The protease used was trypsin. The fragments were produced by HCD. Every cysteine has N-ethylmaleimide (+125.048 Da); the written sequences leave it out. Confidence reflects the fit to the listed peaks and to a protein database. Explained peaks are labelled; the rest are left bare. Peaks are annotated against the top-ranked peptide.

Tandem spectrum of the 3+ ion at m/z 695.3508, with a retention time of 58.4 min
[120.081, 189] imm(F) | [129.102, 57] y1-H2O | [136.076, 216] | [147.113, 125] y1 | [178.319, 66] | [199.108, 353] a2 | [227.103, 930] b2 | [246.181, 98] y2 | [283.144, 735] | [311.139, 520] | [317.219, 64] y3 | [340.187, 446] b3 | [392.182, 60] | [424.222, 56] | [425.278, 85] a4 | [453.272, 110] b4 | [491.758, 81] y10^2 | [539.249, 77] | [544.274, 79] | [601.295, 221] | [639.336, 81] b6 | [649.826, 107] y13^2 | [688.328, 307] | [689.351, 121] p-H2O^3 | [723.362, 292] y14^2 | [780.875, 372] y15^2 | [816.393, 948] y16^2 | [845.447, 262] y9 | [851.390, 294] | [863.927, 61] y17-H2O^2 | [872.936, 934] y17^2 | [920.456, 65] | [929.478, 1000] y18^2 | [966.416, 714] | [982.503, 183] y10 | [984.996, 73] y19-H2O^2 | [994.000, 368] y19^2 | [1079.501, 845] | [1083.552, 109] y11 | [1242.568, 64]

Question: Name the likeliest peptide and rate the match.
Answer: {"PEILADFSQTHGGTNQAAVK": 0.99}

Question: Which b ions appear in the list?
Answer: b2, b3, b4 and b6.

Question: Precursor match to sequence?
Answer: By calculation the m/z is 695.3518, which means an error of -1.4 ppm.

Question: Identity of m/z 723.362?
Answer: The peak at m/z 723.362 is the ion y14^2, which here means the last 14 residues (FSQTHGGTNQAAVK), charge 2+.

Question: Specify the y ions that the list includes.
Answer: y1, y2, y3, y9, y10, y11, y13, y14, y15, y16, y17, y18 and y19.